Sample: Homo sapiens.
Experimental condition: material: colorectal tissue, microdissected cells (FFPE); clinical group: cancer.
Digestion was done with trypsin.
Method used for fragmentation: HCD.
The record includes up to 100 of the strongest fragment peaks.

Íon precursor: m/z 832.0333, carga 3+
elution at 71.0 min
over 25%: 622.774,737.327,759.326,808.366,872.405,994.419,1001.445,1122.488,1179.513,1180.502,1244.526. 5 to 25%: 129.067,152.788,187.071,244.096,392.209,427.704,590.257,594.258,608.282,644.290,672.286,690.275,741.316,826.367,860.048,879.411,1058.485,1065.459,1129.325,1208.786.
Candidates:
  RAADEESLEGEGAGGADAAEESSGTK, 99%
Precursor mass error: +1.7 ppm
Backbone bonds with an ion: 16 of 25
From protein: Protein cramped-like (CRAMP1, Q96RY5)
Location: 21-46
Species: Homo sapiens
Fragment assignments: 392.209: y(4) | 608.282: y(6) | 737.327: y(7) | 808.366: y(8) | 879.411: y(9) | 994.419: y(10) | 1065.459: y(11) | 1122.488: y(12) | 1179.513: y(13) | 590.257: y(13)++ | 672.286: b(6) | 759.326: b(7) | 872.405: b(8) | 1001.445: b(9) | 1058.485: b(10) | 594.258: b(11)++ | 1244.526: b(12) | 622.774: b(12)++ | 741.316: b(7)-H2O | 427.704: b(8)-H2O++ | 826.367: precursor-NH3+++ | 187.071: int AD